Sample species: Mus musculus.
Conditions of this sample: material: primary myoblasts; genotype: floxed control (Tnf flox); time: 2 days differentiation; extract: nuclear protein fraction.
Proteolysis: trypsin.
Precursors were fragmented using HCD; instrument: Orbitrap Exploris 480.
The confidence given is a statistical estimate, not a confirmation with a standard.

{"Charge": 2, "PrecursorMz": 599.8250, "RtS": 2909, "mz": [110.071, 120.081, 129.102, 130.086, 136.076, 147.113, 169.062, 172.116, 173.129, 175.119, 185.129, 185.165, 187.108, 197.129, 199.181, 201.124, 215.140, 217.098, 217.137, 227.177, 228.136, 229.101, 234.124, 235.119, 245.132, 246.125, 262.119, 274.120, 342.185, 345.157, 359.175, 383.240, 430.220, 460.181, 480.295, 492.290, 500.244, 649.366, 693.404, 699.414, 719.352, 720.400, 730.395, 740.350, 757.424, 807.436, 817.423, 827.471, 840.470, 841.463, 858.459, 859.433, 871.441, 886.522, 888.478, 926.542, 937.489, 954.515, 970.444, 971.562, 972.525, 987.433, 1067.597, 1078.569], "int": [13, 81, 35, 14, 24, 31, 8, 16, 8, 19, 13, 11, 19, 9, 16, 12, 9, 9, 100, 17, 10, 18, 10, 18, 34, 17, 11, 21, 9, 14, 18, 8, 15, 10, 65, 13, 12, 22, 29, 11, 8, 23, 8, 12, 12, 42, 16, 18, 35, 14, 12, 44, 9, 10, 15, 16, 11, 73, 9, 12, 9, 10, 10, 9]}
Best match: MLNFNVPHVK
ID confidence: confident, 99%
Mods: none; Formula: C55H87N15O13S; Matched intensity: 49%; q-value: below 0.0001; Organism: Mus musculus; Precursor neutral mass: 1197.635 Da
Marked peaks: 147.113 y1, 383.240 y3, 480.295 y4, 693.404 y6, 840.470 y7, 954.515 y8, 1067.597 y9, 245.132 b2, 359.175 b3, 719.352 b6, 129.102 y1-H2O, 130.086 y1-NH3, 937.489 y8-NH3, 217.137 a2, 197.129 int(VP), 228.136 int(LN), 234.124 int(NF-CO), 235.119 int(PH), 262.119 int(NF), 110.071 imm. H, 120.081 imm. F